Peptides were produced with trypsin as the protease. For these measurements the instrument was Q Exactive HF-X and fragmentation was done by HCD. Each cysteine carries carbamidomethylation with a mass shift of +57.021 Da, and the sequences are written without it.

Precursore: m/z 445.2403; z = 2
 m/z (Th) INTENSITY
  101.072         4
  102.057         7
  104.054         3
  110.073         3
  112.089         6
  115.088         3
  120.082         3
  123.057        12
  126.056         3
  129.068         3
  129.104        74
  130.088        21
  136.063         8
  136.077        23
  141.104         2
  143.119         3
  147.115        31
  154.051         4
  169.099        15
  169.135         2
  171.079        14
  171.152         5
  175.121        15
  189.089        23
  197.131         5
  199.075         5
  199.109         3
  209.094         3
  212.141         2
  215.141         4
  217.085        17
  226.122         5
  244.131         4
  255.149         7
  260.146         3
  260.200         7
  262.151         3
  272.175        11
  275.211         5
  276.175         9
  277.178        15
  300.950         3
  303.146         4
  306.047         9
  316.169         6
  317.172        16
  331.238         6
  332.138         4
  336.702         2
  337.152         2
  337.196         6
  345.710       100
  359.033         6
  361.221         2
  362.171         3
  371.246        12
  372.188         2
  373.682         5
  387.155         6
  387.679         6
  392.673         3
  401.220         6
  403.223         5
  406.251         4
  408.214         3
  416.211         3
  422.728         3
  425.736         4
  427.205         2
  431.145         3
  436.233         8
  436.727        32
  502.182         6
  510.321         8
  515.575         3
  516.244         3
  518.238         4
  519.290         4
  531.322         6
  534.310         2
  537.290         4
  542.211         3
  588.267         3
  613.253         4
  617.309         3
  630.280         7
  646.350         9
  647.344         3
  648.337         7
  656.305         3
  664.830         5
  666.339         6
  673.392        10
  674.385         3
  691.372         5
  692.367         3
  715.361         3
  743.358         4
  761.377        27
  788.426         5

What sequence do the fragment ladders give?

The neutral mass calculated from the precursor m/z 445.2403 and charge 2+ is 888.466 Da.

The y ladder begins at 19.018 (water plus a proton) and is read from the C-terminus:
y1 147.115: +128.097 = K
y2 260.200: +113.085 = L/I
y3 331.238: +71.038 = A
y5 531.322: +200.084 = a gap (could be A + E, in either order)
y6 646.350: +115.028 = D
y7 761.377: +115.027 = D
MH+ - last y ion: 128.10 = K

Stepping through the b ions from the N-terminus, beginning from a proton (1.007):
b2 244.131: +243.124 = a gap (could be D + K, or R + S, in either order)
b 630.280: +386.149 = an unresolved gap
b 743.358: +113.078 = L/I
From the final b ion to the full peptide (MH+, water subtracted): 128.10 = K

These singly charged ions give only part of the sequence: KDD(200.084 Da)ALK. Any L could be I.

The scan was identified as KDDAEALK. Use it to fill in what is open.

200.084 = AE (calculated 200.080)
The peptide's calculated mass is 888.455 Da.

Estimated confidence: very strong, 99%
What each peak is: 102.057: Imm-E | 129.104: y1-H2O | 130.088: y1-NH3 | 147.115: y1 | 226.122: b2-H2O | 244.131: b2 | 260.200: y2 | 331.238: y3 | 372.188: b7^2+ | 387.155: int. DAEA | 431.145: int. DDAE | 436.233: p-H2O^2+ | 436.727: p-NH3^2+ | 531.322: y5 | 542.211: b5-NH3 | 613.253: b6-NH3 | 630.280: b6 | 646.350: y6 | 743.358: b7 | 761.377: y7